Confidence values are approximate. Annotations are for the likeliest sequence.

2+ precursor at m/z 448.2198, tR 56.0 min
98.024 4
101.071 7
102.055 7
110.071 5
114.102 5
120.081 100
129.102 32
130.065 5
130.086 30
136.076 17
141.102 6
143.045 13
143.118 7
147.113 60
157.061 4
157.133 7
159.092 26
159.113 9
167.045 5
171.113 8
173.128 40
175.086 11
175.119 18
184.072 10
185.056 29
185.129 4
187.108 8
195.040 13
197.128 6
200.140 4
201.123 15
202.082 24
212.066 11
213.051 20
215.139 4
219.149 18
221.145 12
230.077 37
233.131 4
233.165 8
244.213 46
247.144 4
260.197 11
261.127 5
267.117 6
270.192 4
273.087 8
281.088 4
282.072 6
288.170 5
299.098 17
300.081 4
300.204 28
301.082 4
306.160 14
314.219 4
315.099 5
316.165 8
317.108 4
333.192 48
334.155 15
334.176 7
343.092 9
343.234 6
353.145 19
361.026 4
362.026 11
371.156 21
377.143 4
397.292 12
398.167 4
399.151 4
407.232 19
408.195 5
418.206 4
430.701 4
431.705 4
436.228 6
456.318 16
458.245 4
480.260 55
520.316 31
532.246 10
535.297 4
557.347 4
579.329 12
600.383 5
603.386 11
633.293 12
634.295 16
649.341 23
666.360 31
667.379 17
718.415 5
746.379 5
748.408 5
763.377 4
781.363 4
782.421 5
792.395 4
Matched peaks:
| m/z | ion |
|---|---|
| 147.113 | y(1)+ |
| 333.192 | y(2)+ |
| 480.260 | y(3)+ |
| 579.329 | y(4)+ |
| 666.360 | y(5)+ |
| 230.077 | b(2)+ |
| 317.108 | b(3)+ |
| 129.102 | y(1)-H2O+ |
| 130.086 | y(1)-NH3+ |
| 316.165 | y(2)-NH3+ |
| 649.341 | y(5)-NH3+ |
| 763.377 | y(6)-NH3+ |
| 212.066 | b(2)-H2O+ |
| 213.051 | b(2)-NH3+ |
| 299.098 | b(3)-H2O+ |
| 300.081 | b(3)-NH3+ |
| 398.167 | b(4)-H2O+ |
| 399.151 | b(4)-NH3+ |
| 202.082 | a(2)+ |
| 334.176 | int(SVF) |
| 120.081 | imm(F) |
| 159.092 | imm(W) |
Hits:
- DNSVFWK	high, 99%
PTMs: none
Elemental formula: C42H58N10O12
Share of listed intensity explained: 42%
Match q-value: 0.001
Source protein: THO complex subunitTHOC2 C-terminal domain-containing protein (EHI_185590, C4M8D0)
Location: 507-513
Organism: Entamoeba histolytica
Residues the ladder does not order: D1-N2

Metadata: Origin (species): Entamoeba histolytica HM-1:IMSS. Recorded for this sample: strain: HM-1:IMSS; material: trophozoites; genotype: empty vector (pEhEx-HA mock); treatment: DSP crosslinking; medium: BIS medium; extract: anti-HA co-immunoprecipitation eluate. The digest was prepared with trypsin. What were the spectra measured on? Orbitrap Fusion Lumos.